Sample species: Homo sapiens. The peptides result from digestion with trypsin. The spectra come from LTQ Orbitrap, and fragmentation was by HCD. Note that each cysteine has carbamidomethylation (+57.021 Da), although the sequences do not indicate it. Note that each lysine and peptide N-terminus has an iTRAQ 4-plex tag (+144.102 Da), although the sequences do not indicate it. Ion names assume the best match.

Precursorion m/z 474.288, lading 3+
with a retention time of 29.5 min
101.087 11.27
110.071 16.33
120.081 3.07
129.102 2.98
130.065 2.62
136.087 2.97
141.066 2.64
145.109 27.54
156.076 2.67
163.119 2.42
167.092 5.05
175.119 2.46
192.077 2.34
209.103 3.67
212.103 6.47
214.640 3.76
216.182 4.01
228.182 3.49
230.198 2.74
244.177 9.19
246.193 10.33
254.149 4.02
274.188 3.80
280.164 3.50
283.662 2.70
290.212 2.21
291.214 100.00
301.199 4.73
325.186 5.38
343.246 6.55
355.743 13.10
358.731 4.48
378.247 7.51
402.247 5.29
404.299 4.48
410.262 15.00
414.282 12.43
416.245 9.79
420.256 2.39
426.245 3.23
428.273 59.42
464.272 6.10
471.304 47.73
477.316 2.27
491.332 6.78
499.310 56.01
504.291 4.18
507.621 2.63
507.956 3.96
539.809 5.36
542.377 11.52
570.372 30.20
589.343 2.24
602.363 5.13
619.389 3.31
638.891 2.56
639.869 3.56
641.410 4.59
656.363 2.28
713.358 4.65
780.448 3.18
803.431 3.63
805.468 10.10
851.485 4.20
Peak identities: 291.214: y1 +K, 428.273: y2 +H, 214.640: y2 2+, 499.310: y3 +A, 780.448: y6 +N[-17.0265]AL, 851.485: y7 +A, 426.245: y7 2+, 504.291: y9 2+ +GV, 539.809: y10 2+ +A, 589.343: y11 2+ +V, 244.177: b1 +V, 343.246: b2 +V, 414.282: b3 +A, 471.304: b4 +G, 570.372: b5 +V, 641.410: b6 +A, 274.188: y1-NH3, 410.262: y2-H2O, 216.182: a1, 542.377: a5, 209.103: int(AH), 110.071: H immonium, 145.109: tag ion
Assignment: VVAGVAN[-17.0265]ALAHK
ID confidence: 0.70
Lower-ranked matches: another sequence or form 0.30